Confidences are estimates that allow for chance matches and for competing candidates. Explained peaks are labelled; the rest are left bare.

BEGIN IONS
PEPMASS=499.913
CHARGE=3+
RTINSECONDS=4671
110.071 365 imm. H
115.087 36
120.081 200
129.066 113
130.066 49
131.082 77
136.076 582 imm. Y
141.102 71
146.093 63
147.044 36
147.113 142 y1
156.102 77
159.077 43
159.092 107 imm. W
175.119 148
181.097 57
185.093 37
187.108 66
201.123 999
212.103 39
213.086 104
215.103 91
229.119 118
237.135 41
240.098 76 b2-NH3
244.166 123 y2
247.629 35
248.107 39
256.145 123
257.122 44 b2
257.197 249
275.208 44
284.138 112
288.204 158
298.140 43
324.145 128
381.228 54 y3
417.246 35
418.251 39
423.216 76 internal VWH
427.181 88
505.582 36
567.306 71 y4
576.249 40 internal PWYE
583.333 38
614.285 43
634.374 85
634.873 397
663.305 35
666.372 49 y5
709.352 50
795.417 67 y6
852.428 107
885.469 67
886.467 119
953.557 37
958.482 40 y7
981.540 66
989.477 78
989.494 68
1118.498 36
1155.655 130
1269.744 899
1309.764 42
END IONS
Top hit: QQPWYEVWHPK
Certainty: 0.99
PTMs: none
Elemental formula: C73H96N18O17
Monoisotopic mass: 1496.7201 Da
Backbone bonds with an ion: 8 of 10
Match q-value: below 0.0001
Protein match: Polyamine-transporting ATPase 13A3 (ATP13A3, Q9H7F0)
Taxon: Homo sapiens
Neutral mass: 1496.717 Da
Order not shown by the fragments: P3-W4

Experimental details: Organism: Homo sapiens. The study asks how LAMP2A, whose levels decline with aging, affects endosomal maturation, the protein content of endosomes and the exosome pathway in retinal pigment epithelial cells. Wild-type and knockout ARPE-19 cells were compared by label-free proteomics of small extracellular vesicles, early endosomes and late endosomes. Conditions of this sample: strain: ARPE-19; material: late endosomes; genotype: wild type. Proteolysis: trypsin. Spectra were acquired on Q Exactive HF.